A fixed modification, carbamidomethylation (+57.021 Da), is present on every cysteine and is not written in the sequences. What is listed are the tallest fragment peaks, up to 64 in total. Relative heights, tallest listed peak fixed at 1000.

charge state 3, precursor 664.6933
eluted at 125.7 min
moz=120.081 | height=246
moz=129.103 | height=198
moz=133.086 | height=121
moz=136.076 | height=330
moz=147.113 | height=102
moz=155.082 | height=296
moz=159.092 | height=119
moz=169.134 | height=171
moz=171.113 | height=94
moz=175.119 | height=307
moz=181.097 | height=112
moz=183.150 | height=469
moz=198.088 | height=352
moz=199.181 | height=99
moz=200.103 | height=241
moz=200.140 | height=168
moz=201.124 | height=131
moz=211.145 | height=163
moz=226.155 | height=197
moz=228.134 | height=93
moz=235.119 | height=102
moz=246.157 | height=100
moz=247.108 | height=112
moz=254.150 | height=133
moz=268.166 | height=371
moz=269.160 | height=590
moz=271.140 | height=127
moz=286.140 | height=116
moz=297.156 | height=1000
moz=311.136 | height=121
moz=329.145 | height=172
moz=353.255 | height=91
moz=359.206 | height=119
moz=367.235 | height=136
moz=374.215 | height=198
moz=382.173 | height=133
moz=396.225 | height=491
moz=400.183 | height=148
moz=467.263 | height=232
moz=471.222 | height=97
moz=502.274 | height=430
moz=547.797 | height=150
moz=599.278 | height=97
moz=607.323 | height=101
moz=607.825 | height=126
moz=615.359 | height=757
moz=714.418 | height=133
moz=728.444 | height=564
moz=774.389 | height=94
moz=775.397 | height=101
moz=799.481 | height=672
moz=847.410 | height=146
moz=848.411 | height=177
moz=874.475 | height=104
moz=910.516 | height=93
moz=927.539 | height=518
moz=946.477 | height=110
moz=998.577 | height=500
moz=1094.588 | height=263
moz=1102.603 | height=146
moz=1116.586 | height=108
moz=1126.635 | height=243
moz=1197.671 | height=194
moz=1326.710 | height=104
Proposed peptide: (+43.01)-GPVVAAQEAQAQAILQQAR, 0.85
Modifications: carbamylation on the N-terminus
Molecular formula: C84H142N28O28
Mass error: +1.6 ppm
Bonds covered: 16 of 18
Protein: Collagen alpha-2(XI) chain (COL11A2, P13942)
Residues: 464-482
Residues whose order the peaks leave open: G1-P2, A6-Q7
Peak identities: 171.113 -> int VA, 175.119 -> y1, 198.088 -> b2, 200.103 -> int AQ, 246.157 -> y2, 269.160 -> a3, 271.140 -> int AAQ, 297.156 -> b3, 311.136 -> int AQE-H2O, 329.145 -> int AQE, 367.235 -> int PVVA, 374.215 -> y3, 396.225 -> b4, 400.183 -> int AAQE, 467.263 -> b5, 502.274 -> y4, 615.359 -> y5, 728.444 -> y6, 799.481 -> y7, 910.516 -> y8-NH3, 927.539 -> y8, 998.577 -> y9, 1126.635 -> y10, 1197.671 -> y11, 1326.710 -> y12

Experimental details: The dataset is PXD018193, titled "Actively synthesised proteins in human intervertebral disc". Organism(s): Homo sapiens. Conditions of this sample: material: nucleus pulposus; treatment: ex vivo explant culture with heavy arginine and lysine in hypoxia (1% oxygen); time: 7 days; medium: arginine- and lysine-free alpha-MEM with 10% dialysed FBS, Arg6 and Lys4. Enzymatic digestion was performed using trypsin. Acquisition details: instrument Orbitrap Fusion Lumos, fragmentation HCD.